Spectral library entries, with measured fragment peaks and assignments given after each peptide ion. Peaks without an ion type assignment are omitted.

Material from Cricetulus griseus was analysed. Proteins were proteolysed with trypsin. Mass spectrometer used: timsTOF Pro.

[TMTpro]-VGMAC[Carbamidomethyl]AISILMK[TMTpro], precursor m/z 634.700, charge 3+
```
	mz=376.2870 int=0.15 (a1)
	mz=404.2810 int=0.11 (b1)
	mz=451.3180 int=0.71 (y1)
	mz=461.3070 int=0.43 (b2)
	mz=582.3590 int=0.71 (y2)
	mz=592.3430 int=0.93 (b3)
	mz=663.3800 int=1.00 (b4)
	mz=695.4430 int=0.73 (y3)
	mz=808.5250 int=0.30 (y4)
	mz=823.4110 int=0.89 (b5)
	mz=866.4480 int=0.12 (a6)
	mz=894.4470 int=0.45 (b6)
```
Estimated probability: 0.99

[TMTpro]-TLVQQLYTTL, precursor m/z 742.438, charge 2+
```
	mz=101.0720 int=0.09 (imm(Q))
	mz=136.0760 int=1.00 (imm(Y))
	mz=406.2610 int=0.10 (b1)
	mz=519.3450 int=0.42 (b2)
	mz=618.4130 int=0.61 (b3)
	mz=746.4700 int=0.72 (b4)
	mz=846.5340 int=0.07 (a5)
	mz=874.5340 int=0.71 (b5)
	mz=987.6170 int=0.34 (b6)
```
Estimated probability: 0.98

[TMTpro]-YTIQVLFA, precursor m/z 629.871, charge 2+
```
	mz=120.0820 int=1.00 (imm(F))
	mz=136.0770 int=0.17 (imm(Y))
	mz=237.1250 int=0.04 (y2)
	mz=341.2170 int=0.04 (int. IQV)
	mz=440.2850 int=0.06 (a1)
	mz=468.2810 int=0.11 (b1)
	mz=551.3110 int=0.08 (b2-H2O)
	mz=569.3250 int=0.32 (b2)
	mz=654.4140 int=0.09 (a3)
	mz=664.3980 int=0.04 (b3-H2O)
	mz=682.4070 int=0.54 (b3)
	mz=782.4720 int=0.07 (a4)
	mz=810.4650 int=0.54 (b4)
	mz=909.5340 int=0.12 (b5)
```
Estimated probability: 0.98